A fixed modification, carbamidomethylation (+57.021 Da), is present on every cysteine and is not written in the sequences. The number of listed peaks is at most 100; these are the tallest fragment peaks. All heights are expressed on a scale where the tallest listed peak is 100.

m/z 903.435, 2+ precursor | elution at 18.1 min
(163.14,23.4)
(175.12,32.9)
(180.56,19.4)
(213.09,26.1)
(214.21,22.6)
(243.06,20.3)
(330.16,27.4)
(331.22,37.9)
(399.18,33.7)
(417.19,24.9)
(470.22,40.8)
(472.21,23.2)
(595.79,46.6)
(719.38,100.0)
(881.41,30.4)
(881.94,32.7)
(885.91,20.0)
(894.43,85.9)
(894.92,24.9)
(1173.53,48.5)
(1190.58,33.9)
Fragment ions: {"175.12": "y1", "331.22": "y2", "719.38": "y6", "1190.58": "y11", "595.79": "y11++", "330.16": "b3", "417.19": "b4", "1173.53": "y11-NH3", "213.09": "b2-H2O", "399.18": "b4-H2O", "470.22": "b5-H2O", "894.43": "parent-H2O++", "894.92": "parent-NH3++"}
Candidate: (+42.01)-STVSAQPTTGDTGTERR
Probability: 90%
Also possible: nothing close
Modified residues: acetylation on the N-terminus | Molecular formula: C71H120N24O31 | Calculated mass: 1804.8551 Da | Taxon: Aspergillus brasiliensis | Observed mass: 1804.855 Da

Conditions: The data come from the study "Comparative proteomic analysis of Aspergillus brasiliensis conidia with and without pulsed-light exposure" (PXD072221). Material from Aspergillus brasiliensis CBS 101740 was analysed. Conditions of this sample: strain: CBS 101740; material: conidia; treatment: untreated control; dose: 0 J/cm2. For digestion, trypsin was used. Instrument for these spectra: Q Exactive HF.